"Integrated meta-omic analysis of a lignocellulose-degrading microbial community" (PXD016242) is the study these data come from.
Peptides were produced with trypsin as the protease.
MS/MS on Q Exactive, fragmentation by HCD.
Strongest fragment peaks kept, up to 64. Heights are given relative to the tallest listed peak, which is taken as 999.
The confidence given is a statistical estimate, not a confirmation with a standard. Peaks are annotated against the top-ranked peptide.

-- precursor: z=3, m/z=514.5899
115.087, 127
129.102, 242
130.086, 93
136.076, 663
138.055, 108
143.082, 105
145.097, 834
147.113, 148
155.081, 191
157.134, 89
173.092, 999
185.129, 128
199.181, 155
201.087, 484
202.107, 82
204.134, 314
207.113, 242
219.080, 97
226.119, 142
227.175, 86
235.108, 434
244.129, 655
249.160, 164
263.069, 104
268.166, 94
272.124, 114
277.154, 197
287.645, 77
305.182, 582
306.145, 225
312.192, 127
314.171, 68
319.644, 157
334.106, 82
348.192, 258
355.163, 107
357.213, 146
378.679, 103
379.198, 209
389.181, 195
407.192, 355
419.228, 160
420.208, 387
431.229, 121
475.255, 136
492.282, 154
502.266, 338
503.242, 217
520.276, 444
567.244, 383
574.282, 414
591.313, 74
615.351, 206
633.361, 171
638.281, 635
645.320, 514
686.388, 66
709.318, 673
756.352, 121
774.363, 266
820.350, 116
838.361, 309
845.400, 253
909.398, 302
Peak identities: 115.087: internal AA-CO, 129.102: y1-H2O, 130.086: y1-NH3, 136.076: immonium Y, 143.082: internal AA, 145.097: a2, 147.113: y1, 155.081: b2-H2O, 157.134: internal LA-CO, 173.092: b2, 185.129: internal LA, 199.181: internal LL-CO, 201.087: internal AE, 204.134: y2, 207.113: internal AY-CO, 219.080: internal AM(ox), 226.119: b3-H2O, 227.175: internal LL, 235.108: internal AY, 244.129: b3, 249.160: internal YL-CO, 263.069: internal M(ox)D, 272.124: internal AEA, 277.154: internal YL, 287.645: y6-CH4SO^2+, 305.182: y3, 306.145: internal AAY, 314.171: internal LAE, 319.644: y6^2+, 334.106: internal AM(ox)D, 348.192: internal AYL, 355.163: y7^2+, 379.198: a4, 389.181: b4-H2O, 407.192: b4, 419.228: internal AAYL, 420.208: y4, 492.282: a5, 502.266: b5-H2O, 520.276: b5, 567.244: y5, 574.282: y6-CH4SO, 615.351: b6-H2O, 633.361: b6, 638.281: y6, 645.320: y7-CH4SO, 686.388: b7-H2O, 709.318: y7, 774.363: y8-CH4SO, 820.350: y8-H2O, 838.361: y8, 845.400: y9-CH4SO, 909.398: y9
Proposed peptides:
* TAAYLLAEAAM(ox)DTGK	99%
PTMs: oxidation on M11
Theoretical neutral mass: 1540.7443 Da
Precursor error: +2.3 ppm
Cleavages seen: 13 of 14
From protein: Pyruvate/ketoisovalerate oxidoreductases common subunit gamma (COPRO5265_1199, B5Y9R0)
Organism: Coprothermobacter proteolyticus
Order not fixed by the main ion series: T1-A2